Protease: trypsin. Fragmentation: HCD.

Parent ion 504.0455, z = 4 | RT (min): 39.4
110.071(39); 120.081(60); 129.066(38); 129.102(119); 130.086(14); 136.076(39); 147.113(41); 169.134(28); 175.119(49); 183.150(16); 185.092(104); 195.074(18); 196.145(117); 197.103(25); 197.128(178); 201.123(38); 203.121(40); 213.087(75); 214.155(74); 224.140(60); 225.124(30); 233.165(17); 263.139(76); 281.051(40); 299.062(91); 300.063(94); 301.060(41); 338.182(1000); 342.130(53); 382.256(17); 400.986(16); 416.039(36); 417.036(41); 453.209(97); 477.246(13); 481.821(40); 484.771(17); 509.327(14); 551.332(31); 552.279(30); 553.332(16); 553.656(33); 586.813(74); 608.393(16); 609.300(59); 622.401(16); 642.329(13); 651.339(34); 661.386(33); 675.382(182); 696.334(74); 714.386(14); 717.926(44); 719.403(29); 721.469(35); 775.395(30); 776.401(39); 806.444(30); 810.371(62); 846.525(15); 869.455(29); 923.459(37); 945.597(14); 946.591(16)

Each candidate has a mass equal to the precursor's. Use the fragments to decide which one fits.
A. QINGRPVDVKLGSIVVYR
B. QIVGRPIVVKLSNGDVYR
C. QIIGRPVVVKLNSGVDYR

The answer is QIIGRPVVVKLNSGVDYR, option C. Matched b and y ions per candidate: 3 for A, 6 for B and 9 for C.

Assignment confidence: confident
Peak assignments: 175.12 y(1), 338.18 y(2), 453.21 y(3), 552.28 y(4), 609.30 y(5), 696.33 y(6), 810.37 y(7), 923.46 y(8), 553.66 y(15)+++, 224.14 b(2)-H2O, 225.12 b(2)-NH3, 551.33 b(5)-NH3, 846.53 b(8)-NH3, 945.60 b(9)-NH3, 214.16 a(2), 169.13 internal PV-CO, 197.13 internal PV, 136.08 immonium Y